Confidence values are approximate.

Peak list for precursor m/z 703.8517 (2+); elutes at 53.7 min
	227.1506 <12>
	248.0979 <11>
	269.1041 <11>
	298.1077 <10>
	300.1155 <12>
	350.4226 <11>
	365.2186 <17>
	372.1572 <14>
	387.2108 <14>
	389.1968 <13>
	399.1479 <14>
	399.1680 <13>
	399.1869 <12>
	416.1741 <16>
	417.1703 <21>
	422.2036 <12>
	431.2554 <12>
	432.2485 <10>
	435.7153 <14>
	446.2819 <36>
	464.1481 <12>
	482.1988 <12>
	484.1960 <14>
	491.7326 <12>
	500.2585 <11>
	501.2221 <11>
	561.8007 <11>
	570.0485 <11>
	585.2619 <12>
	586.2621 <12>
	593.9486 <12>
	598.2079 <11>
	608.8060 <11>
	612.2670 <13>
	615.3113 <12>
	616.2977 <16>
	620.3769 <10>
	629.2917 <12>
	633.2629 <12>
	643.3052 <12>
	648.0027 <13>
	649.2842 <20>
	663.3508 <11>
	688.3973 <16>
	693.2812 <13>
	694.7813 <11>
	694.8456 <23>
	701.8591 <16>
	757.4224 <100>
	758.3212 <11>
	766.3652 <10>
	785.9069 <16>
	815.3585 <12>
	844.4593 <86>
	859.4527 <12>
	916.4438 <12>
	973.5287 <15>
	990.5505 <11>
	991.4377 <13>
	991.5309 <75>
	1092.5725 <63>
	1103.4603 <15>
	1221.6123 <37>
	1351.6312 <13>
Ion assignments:
757.4224 y(6)
844.4593 y(7)
991.5309 y(8)
1092.5725 y(9)
1221.6123 y(10)
446.2819 y(3)
694.8456 prec-18(2+)
416.1741 b(4)
973.5287 y(8)-18
399.1479 b(4)-17
633.2629 b(6)-17
399.1869 SPDV internal
298.1077 b(3)-17
Assignment: NAETFSPDVWIK
Confidence: 0.99
Next best: none found
PTMs: none; Molecular formula: C65H95N15O20; Mass error: +0.8 ppm; Intensity explained: 43%; Organism: Homo sapiens; Peptide ends: one end was not made by the enzyme

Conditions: The sample originates from Homo sapiens. Sample details: strain: FreeStyle 293-F; material: cells; treatment: vehicle (DMSO); time: 10 min. Peptides were produced with trypsin as the protease.